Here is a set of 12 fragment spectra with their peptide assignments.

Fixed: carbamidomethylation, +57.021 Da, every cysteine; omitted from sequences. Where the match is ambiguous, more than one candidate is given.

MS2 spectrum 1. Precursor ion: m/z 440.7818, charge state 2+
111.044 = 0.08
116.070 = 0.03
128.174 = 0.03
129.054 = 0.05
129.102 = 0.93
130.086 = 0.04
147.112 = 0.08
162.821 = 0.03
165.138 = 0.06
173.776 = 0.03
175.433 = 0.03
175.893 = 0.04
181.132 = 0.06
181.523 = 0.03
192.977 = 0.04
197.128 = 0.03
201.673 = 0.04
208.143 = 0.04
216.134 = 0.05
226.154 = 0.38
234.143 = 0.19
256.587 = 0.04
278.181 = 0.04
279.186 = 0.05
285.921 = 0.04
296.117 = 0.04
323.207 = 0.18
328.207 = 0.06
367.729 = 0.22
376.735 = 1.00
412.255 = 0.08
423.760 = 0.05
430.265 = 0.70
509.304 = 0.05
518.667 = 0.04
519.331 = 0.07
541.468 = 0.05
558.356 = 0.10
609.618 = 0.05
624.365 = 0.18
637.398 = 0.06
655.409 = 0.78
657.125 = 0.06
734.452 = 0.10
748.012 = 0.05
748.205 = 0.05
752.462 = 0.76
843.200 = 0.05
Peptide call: KPPKPVSK (near certain)
Chemical formula: C41H73N11O10 | Cleavages seen: 6 of 7 | Taxon: Homo sapiens
Assignments: y1-H2O at 129.10 | y1-NH3 at 130.09 | y1 at 147.11 | int. PV at 197.13 | b2-H2O at 208.14 | y2-H2O at 216.13 | b2 at 226.15 | y2 at 234.14 | b3 at 323.21 | y6²⁺ at 328.21 | b7²⁺ at 367.73 | y7²⁺ at 376.74 | y4-H2O at 412.26 | y4 at 430.27 | int. PKPVS at 509.30 | y5 at 558.36 | y6-H2O at 637.40 | y6 at 655.41 | b7 at 734.45 | y7 at 752.46

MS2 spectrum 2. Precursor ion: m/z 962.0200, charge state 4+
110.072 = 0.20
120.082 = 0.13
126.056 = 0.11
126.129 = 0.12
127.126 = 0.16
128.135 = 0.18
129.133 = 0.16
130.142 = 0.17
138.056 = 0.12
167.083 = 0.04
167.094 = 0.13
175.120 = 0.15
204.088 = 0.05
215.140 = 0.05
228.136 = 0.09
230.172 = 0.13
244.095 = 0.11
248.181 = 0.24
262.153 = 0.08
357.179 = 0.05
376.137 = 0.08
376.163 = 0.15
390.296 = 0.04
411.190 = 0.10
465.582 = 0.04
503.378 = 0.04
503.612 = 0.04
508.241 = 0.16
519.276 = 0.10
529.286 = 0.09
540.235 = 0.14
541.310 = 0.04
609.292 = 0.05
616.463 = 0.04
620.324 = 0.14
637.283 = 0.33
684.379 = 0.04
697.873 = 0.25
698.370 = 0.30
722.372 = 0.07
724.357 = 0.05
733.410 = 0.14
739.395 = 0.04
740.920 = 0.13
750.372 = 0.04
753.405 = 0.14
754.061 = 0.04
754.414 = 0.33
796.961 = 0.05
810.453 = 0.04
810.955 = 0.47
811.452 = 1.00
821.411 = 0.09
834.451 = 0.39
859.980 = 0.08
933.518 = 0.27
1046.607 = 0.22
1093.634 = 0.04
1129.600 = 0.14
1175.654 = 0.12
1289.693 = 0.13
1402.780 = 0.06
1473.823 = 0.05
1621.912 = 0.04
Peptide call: (+42.01)-TKSGNTFRPEVHLLPPPSEELALNELVTLTCLAR (very likely)
Chemical formula: C170H278N46O53S | Cleavages seen: 11 of 33
Assignments: immonium H at 110.07 | immonium F at 120.08 | y1 at 175.12 | int. LNE at 357.18 | int. PPSE at 411.19 | int. PPPSE at 508.24 | y4 at 519.28 | int. PPSEE at 540.24 | y5 at 620.32 | int. PPPSEE at 637.28 | y6 at 733.41 | y7 at 834.45 | y8 at 933.52 | y9 at 1046.61 | y10 at 1175.65 | y11 at 1289.69 | y12 at 1402.78 | y13 at 1473.82

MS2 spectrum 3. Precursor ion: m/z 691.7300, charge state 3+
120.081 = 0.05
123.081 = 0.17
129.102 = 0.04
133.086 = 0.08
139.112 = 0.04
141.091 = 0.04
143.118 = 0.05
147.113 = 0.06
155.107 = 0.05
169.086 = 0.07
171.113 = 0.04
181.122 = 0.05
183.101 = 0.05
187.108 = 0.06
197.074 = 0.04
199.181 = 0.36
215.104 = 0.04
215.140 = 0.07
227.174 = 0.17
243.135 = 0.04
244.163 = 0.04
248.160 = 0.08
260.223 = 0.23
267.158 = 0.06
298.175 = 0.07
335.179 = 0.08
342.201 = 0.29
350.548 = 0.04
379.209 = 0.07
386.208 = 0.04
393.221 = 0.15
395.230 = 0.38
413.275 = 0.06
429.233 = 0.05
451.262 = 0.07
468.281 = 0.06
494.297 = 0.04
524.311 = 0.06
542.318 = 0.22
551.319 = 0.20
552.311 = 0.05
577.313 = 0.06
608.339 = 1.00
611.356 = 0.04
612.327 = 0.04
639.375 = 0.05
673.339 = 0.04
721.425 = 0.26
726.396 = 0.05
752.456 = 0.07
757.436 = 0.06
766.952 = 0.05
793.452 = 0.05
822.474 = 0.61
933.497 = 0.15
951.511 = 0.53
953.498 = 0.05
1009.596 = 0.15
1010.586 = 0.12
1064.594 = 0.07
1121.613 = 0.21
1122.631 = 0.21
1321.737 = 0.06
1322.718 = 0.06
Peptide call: LLDVTPLSLGIETLGGVFTK (near certain)
Chemical formula: C96H161N21O29 | Cleavages seen: 16 of 19 | Taxon: Homo sapiens
Assignments: immonium F at 120.08 | y1-H2O at 129.10 | int. LG-CO at 143.12 | y1 at 147.11 | int. LG at 171.11 | int. DV-CO at 187.11 | a2 at 199.18 | int. DV at 215.10 | int. TL at 215.14 | b2 at 227.17 | int. IE at 243.14 | y2 at 248.16 | y5-H2O²⁺ at 267.16 | int. VTP at 298.18 | b3 at 342.20 | y3 at 395.23 | int. LDVT at 429.23 | int. PLSLG at 468.28 | y4 at 494.30 | b5-H2O at 524.31 | b5 at 542.32 | y5 at 551.32 | y11-H2O²⁺ at 552.31 | y6 at 608.34 | b6 at 639.38 | y7 at 721.43 | b7 at 752.46 | y15-H2O²⁺ at 757.44 | y8 at 822.47 | y9-H2O at 933.50 | y9 at 951.51 | b10 at 1009.60 | y10 at 1064.59 | y11 at 1121.61 | y13 at 1321.74

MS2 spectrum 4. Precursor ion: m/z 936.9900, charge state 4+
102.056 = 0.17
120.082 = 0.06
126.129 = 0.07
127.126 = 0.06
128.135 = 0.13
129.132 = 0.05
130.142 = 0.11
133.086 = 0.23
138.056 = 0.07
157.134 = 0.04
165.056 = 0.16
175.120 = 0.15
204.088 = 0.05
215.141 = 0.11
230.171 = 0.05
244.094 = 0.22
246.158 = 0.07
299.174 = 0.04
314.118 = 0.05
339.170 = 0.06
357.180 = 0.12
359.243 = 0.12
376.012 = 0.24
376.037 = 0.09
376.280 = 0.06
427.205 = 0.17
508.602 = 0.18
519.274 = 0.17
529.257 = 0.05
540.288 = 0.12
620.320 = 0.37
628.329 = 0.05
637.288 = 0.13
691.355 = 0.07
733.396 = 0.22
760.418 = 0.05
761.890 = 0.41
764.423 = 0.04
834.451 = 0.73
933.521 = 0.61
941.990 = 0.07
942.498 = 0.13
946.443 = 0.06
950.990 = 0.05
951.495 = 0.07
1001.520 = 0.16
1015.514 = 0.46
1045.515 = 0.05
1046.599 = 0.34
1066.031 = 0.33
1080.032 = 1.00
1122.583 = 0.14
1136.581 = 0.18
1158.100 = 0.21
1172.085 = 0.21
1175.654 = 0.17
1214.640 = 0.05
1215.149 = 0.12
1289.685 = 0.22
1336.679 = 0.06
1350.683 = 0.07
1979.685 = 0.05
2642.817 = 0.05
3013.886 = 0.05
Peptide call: (+43.01)-KSGNTFRPEVHLLPPPSEELALNELVTLTCLAR (very likely)
Chemical formula: C165H270N46O51S | Cleavages seen: 16 of 32
Assignments: immonium E at 102.06 | immonium F at 120.08 | y1 at 175.12 | int. TL at 215.14 | int. NE at 244.09 | y2 at 246.16 | y3 at 359.24 | y4 at 519.27 | y5 at 620.32 | y6 at 733.40 | y7 at 834.45 | y8 at 933.52 | b17-H2O²⁺ at 941.99 | b17-NH3²⁺ at 942.50 | b17²⁺ at 950.99 | b17²⁺ M+1 at 951.50 | b18²⁺ at 1015.51 | y9 at 1046.60 | b19²⁺ at 1080.03 | b20²⁺ at 1136.58 | b21²⁺ at 1172.09 | y10 at 1175.65 | y11 at 1289.69

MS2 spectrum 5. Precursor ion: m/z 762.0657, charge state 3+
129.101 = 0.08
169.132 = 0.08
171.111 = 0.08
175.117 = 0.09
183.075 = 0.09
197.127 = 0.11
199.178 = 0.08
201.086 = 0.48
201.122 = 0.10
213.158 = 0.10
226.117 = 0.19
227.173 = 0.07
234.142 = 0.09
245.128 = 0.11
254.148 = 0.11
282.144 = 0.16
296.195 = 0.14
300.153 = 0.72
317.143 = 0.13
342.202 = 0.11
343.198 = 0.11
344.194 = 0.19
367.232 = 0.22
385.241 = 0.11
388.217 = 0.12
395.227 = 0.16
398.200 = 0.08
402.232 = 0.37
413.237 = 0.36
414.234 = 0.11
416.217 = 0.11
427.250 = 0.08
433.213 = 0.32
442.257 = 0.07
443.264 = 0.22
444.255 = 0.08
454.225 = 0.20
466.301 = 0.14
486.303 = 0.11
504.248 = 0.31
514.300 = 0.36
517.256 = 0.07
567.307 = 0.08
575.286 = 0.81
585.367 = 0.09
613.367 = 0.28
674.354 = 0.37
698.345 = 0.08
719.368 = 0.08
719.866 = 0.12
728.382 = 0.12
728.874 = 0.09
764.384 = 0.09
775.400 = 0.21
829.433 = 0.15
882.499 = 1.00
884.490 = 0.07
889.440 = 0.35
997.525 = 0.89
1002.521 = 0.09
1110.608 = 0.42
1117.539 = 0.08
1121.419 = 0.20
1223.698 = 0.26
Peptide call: STAGVTLQAPQLDINTVAAGGGSR (near certain)
Chemical formula: C95H162N30O35 | Cleavages seen: 13 of 23 | Taxon: Homo sapiens
Assignments: y1 at 175.12 | b4 at 317.14 | int. LDI at 342.20 | a5 at 388.22 | b5-H2O at 398.20 | int. TLQA at 414.23 | b5 at 416.22 | y5 at 433.21 | int. PQLD at 454.23 | y6 at 504.25 | b6 at 517.26 | int. PQLDI at 567.31 | y7 at 575.29 | y8 at 674.35 | y15-H2O²⁺ at 719.37 | y15-NH3²⁺ at 719.87 | y15²⁺ at 728.38 | y9 at 775.40 | b9 at 829.43 | y10 at 889.44 | y11 at 1002.52 | y12 at 1117.54

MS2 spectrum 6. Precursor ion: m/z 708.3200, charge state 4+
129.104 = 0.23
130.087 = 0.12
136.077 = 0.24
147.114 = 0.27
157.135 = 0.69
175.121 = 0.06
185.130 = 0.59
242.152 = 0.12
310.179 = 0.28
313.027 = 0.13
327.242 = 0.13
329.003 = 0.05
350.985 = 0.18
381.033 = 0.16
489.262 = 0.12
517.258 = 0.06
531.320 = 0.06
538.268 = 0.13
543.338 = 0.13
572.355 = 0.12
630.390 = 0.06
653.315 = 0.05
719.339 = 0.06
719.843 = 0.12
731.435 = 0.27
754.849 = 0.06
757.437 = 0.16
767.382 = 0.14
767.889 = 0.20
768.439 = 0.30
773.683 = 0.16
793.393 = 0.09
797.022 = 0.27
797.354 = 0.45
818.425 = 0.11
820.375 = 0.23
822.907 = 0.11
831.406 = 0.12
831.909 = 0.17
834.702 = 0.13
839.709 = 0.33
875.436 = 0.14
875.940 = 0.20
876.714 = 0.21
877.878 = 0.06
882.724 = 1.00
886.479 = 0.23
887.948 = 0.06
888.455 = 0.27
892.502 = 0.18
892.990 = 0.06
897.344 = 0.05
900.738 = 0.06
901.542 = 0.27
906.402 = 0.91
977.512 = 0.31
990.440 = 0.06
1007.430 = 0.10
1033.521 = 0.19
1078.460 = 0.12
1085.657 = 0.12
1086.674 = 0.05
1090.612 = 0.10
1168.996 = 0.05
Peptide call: LAEQAERYDDMATCMKAVTEQGAEL (very likely)
Chemical formula: C116H188N32O44S3 | Cleavages seen: 9 of 24 | Taxon: Homo sapiens
Assignments: immonium Y at 136.08 | a2 at 157.14 | b2 at 185.13 | y5 at 517.26 | y13²⁺ at 719.34 | y14²⁺ at 754.85 | y21³⁺ at 797.02 | y21³⁺ M+1 at 797.35 | y15²⁺ at 820.38 | y22³⁺ at 839.71 | y16²⁺ at 877.88 | y23³⁺ at 882.72 | y24³⁺ at 906.40

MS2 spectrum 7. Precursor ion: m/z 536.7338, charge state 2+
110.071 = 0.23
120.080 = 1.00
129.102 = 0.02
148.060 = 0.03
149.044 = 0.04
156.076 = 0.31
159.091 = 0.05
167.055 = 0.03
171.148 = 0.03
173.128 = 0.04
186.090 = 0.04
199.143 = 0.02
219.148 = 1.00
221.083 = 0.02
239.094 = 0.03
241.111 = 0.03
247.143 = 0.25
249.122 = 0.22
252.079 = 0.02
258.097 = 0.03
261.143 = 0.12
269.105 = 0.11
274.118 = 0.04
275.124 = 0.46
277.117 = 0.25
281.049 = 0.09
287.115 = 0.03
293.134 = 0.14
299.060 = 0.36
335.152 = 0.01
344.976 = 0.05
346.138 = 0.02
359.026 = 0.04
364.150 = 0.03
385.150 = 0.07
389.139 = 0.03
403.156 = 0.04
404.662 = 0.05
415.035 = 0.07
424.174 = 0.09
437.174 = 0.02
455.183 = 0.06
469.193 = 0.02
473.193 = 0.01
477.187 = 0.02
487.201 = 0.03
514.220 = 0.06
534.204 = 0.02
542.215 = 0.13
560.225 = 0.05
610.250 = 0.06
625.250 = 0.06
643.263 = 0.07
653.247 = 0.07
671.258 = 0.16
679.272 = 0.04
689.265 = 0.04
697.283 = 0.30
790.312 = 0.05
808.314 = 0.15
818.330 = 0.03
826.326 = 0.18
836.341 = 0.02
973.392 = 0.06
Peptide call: VFESWMHH (near certain)
Chemical formula: C50H65N13O12S | Cleavages seen: 7 of 7 | Taxon: Homo sapiens
Assignments: immonium H at 110.07 | immonium F at 120.08 | y1 at 156.08 | immonium W at 159.09 | a2 at 219.15 | int. MH-CO at 241.11 | b2 at 247.14 | int. FE-CO at 249.12 | int. MH at 269.11 | int. SW at 274.12 | y2-H2O at 275.12 | int. FE at 277.12 | y2 at 293.13 | int. FES-H2O at 346.14 | int. FES at 364.15 | int. ESW-H2O at 385.15 | int. ESW at 403.16 | y6-H2O²⁺ at 404.66 | y3 at 424.17 | int. WMH at 455.18 | y7²⁺ at 487.20 | int. SWMH at 542.22 | y4 at 610.25 | y5-H2O at 679.27 | y5 at 697.28 | y6-H2O at 808.31 | y6 at 826.33 | y7 at 973.39

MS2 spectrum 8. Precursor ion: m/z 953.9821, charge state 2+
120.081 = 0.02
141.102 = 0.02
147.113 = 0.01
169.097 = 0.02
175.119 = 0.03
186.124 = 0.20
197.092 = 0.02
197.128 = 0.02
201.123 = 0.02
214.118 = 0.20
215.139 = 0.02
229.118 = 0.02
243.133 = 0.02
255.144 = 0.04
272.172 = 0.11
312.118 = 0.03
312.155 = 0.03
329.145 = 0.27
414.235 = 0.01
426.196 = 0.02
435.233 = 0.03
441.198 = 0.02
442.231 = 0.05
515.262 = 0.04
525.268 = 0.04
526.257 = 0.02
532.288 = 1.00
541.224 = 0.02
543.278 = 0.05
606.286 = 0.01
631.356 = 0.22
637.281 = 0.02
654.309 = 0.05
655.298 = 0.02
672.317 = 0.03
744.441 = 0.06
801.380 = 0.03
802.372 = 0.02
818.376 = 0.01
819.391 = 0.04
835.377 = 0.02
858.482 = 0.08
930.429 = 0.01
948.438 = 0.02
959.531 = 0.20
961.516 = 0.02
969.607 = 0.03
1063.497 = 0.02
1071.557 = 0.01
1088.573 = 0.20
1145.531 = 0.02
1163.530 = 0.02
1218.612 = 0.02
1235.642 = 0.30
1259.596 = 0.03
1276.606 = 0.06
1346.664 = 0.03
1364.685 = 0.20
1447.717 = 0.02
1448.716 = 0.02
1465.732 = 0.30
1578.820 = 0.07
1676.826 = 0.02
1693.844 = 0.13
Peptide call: NVDLTEFQ(+0.98)TNLVPYPR (near certain)
Chemical formula: C86H131N21O28 | Cleavages seen: 14 of 15
Assignments: immonium F at 120.08 | y1 at 175.12 | a2 at 186.12 | b2-NH3 at 197.09 | int. VP at 197.13 | int. DL-CO at 201.12 | b2 at 214.12 | int. LT at 215.14 | int. DL at 229.12 | y2-NH3 at 255.14 | y2 at 272.17 | b3-NH3 at 312.12 | b3 at 329.15 | a4 at 414.24 | y3 at 435.23 | b4 at 442.23 | y4-NH3 at 515.26 | b5-H2O at 525.27 | y4 at 532.29 | b5 at 543.28 | y5 at 631.36 | b6-H2O at 654.31 | b6-NH3 at 655.30 | b6 at 672.32 | y6 at 744.44 | b7-H2O at 801.38 | b7 at 819.39 | y7 at 858.48 | b8-H2O at 930.43 | b8 at 948.44 | y8 at 959.53 | y9-NH3 at 1071.56 | y9 at 1088.57 | b10 at 1163.53 | y10-NH3 at 1218.61 | y10 at 1235.64 | b11 at 1276.61 | y11-H2O at 1346.66 | y11 at 1364.69 | y12-H2O at 1447.72 | y12-NH3 at 1448.72 | y12 at 1465.73 | y13 at 1578.82 | y14-NH3 at 1676.83 | y14 at 1693.84

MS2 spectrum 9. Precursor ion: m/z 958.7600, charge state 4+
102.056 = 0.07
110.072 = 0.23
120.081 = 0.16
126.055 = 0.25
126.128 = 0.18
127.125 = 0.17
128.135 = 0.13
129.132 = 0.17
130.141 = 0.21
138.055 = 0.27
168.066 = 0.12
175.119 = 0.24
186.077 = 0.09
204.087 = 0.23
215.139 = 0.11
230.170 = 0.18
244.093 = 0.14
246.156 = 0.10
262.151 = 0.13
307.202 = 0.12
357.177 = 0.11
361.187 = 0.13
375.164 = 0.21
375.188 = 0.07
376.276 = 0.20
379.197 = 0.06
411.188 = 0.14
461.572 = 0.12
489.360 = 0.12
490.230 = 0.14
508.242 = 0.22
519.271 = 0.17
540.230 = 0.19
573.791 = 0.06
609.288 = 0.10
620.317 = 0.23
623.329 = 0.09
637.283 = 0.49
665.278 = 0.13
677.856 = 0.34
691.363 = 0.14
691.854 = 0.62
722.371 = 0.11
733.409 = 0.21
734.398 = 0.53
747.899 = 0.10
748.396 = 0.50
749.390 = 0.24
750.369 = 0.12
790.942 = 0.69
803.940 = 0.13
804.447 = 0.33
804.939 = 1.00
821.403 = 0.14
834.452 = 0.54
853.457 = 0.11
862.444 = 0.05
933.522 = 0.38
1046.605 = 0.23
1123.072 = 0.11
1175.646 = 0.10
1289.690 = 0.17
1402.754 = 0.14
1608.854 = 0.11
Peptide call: (+43.01)-SKSGNTFRPEVHLLPPPSEELALNELVTLTCLAR (very likely)
Chemical formula: C168H275N47O53S | Cleavages seen: 10 of 33 | Taxon: Homo sapiens
Assignments: immonium E at 102.06 | immonium H at 110.07 | immonium F at 120.08 | y1 at 175.12 | y2 at 246.16 | int. LNE at 357.18 | int. PPPS at 379.20 | int. PPSE at 411.19 | int. PPPSE at 508.24 | y4 at 519.27 | int. PPSEE at 540.23 | y5 at 620.32 | int. PPPSEE at 637.28 | y6 at 733.41 | y7 at 834.45 | y8 at 933.52 | y9 at 1046.61 | y10 at 1175.65 | y11 at 1289.69

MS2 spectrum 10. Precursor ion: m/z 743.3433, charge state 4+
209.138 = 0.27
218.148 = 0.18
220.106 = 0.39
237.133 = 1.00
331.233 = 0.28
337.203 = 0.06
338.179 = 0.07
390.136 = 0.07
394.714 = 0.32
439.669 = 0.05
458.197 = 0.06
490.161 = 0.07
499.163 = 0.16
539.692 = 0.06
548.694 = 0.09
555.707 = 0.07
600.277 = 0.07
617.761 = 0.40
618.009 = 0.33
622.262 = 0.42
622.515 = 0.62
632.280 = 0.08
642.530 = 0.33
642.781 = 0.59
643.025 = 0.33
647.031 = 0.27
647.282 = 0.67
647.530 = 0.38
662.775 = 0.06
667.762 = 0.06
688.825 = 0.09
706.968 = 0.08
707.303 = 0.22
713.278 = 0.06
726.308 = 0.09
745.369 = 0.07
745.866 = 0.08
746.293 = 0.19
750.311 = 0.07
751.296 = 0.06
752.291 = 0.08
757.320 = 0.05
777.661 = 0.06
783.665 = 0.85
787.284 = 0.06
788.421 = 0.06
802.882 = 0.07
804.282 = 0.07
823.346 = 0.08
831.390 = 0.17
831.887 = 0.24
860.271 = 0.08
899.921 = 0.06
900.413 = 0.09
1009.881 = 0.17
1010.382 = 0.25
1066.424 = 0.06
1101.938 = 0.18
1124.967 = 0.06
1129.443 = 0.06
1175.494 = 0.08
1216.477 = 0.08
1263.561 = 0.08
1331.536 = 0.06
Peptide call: (+43.01)-LTKVHTECCHGDLLECADDRADLAK (near certain)
Chemical formula: C120H196N38O44S3 | Cleavages seen: 13 of 24 | Taxon: Homo sapiens
Assignments: y2 at 218.15 | y3 at 331.23 | y6²⁺ at 337.20 | int. VHT at 338.18 | y7²⁺ at 394.71 | int. ADDR at 458.20 | y16³⁺ at 600.28 | y11²⁺ at 632.28 | y22⁴⁺ at 647.03 | y22⁴⁺ M+1 at 647.28 | y22⁴⁺ M+2 at 647.53 | y12²⁺ at 688.83 | y18³⁺ at 706.97 | y13²⁺ at 745.37 | y13²⁺ M+1 at 745.87 | y20³⁺ at 783.67 | y7 at 788.42 | y14²⁺ at 802.88 | y15²⁺ at 831.39 | y15²⁺ M+1 at 831.89 | y16²⁺ at 899.92 | y11 at 1263.56

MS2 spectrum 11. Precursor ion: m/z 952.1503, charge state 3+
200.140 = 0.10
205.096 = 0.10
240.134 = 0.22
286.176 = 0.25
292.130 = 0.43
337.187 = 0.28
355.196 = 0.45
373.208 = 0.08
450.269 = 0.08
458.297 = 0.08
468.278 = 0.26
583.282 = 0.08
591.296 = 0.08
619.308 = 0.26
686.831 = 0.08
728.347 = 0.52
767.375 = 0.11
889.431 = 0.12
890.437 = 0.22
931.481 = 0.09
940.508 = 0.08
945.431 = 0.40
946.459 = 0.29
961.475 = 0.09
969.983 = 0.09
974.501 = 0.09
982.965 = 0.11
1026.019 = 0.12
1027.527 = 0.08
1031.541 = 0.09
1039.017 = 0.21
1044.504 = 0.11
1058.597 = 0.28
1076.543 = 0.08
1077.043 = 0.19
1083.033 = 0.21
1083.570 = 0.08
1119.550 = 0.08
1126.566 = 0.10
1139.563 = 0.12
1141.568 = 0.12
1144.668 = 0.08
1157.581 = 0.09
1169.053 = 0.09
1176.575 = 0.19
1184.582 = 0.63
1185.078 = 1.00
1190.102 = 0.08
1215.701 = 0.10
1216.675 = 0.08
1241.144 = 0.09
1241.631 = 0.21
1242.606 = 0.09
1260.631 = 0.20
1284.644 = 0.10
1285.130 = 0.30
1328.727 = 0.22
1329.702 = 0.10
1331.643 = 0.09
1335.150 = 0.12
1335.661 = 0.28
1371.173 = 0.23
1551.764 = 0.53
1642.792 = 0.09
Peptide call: LATSISETLEEKPDVNADIVHWLSW as its M+1 isotope (very likely)
Chemical formula: C129H197N31O42 | Cleavages seen: 13 of 24 | Taxon: Homo sapiens
Assignments: y1 at 205.10 | b3 at 286.18 | y2 at 292.13 | b4-H2O at 355.20 | b4 at 373.21 | b5-H2O at 468.28 | y4 at 591.30 | y5 at 728.35 | y13-H2O²⁺ at 767.38 | y7 at 940.51 | y17²⁺ at 1026.02 | b10-H2O at 1027.53 | y18²⁺ at 1076.54 | y18²⁺ M+1 at 1077.04 | y9 at 1126.57 | y20²⁺ at 1184.58 | y20²⁺ M+1 at 1185.08 | y22²⁺ at 1284.64 | y23²⁺ at 1335.15 | y23²⁺ M+1 at 1335.66 | y13 at 1551.76

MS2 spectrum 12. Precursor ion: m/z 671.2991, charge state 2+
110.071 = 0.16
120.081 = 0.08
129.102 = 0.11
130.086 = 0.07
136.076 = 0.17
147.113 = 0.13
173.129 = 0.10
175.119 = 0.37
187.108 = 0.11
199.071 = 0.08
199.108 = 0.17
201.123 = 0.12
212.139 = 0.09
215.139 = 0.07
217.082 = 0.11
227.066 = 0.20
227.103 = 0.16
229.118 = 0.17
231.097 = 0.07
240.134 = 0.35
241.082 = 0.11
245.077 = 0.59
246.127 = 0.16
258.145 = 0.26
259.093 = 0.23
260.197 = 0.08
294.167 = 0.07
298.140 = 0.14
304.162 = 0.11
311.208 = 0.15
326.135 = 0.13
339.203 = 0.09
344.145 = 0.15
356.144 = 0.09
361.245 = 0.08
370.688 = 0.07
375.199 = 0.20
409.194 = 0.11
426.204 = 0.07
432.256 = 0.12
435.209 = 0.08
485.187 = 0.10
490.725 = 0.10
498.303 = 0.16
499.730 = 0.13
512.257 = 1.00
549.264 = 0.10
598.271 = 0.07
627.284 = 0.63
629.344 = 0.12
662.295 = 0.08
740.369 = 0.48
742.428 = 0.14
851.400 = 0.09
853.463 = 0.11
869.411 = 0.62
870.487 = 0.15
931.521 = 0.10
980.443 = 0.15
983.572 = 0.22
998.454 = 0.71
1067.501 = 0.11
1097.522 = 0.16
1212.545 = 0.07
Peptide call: EDVEEIDHAER (near certain)
Chemical formula: C54H84N16O24 | Cleavages seen: 10 of 10
Assignments: immonium H at 110.07 | y1 at 175.12 | int. VE-CO at 201.12 | a2 at 217.08 | b2-H2O at 227.07 | int. VE at 229.12 | int. EE-CO at 231.10 | int. EE-H2O at 241.08 | b2 at 245.08 | int. EE at 259.09 | y2 at 304.16 | b3-H2O at 326.14 | b3 at 344.15 | y6²⁺ at 370.69 | y3 at 375.20 | y7-H2O²⁺ at 426.20 | y7²⁺ at 435.21 | y8-H2O²⁺ at 490.73 | y8²⁺ at 499.73 | y4 at 512.26 | y9²⁺ at 549.26 | y10-NH3²⁺ at 598.27 | y5 at 627.28 | parent-H2O²⁺ at 662.30 | y6 at 740.37 | y7-H2O at 851.40 | y7 at 869.41 | y8-H2O at 980.44 | y8 at 998.45 | y9 at 1097.52 | y10 at 1212.55

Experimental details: The sample was taken from Homo sapiens. Fragmentation technique: HCD.